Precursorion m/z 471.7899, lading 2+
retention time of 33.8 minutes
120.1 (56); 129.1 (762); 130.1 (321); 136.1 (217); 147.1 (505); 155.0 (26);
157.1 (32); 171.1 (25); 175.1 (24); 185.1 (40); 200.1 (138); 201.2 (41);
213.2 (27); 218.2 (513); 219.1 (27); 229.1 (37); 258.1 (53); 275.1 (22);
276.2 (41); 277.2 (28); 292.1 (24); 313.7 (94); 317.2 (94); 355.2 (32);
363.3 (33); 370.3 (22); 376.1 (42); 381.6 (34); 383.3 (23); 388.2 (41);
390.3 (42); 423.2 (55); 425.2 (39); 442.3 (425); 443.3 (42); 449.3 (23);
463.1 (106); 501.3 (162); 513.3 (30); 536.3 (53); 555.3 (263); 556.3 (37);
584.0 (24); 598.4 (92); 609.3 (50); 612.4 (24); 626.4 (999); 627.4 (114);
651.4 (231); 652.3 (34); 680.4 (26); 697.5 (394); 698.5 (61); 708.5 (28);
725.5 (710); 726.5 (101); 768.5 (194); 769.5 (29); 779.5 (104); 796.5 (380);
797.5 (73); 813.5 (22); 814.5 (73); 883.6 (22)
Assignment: RGIDIAVAK
Assignment confidence: firm
Calculated monoisotopic mass: 941.5658 Da
Precursor error: -0.6 ppm
Matched intensity: 72%
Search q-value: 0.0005
Measured neutral mass: 941.565 Da
Identified fragments:
129.1	a1
147.1	y1
200.1	y2-18
218.2	y2
313.7	b6(2+)
317.2	y3
370.3	y4-18
388.2	y4
425.2	b4-17
442.3	b4
443.3	b4 M+1
463.1	precursor-18(2+)
501.3	y5
555.3	b5
556.3	b5 M+1
598.4	y6-18 or a6
609.3	b6-17
626.4	b6
627.4	b6 M+1
708.5	b7-17
725.5	b7
726.5	b7 M+1
768.5	a8 or y8-18
779.5	b8-17
796.5	b8
797.5	b8 M+1

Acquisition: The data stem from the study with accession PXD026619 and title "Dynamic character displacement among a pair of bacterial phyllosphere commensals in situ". The study's record names Rhizobium sp. Leaf68 and Sphingomonas sp. Leaf257. The protease used was trypsin. Mass spectrometer: Orbitrap Fusion. Fragmentation method: HCD. MS2 resolution: low (0.5 m/z tolerance).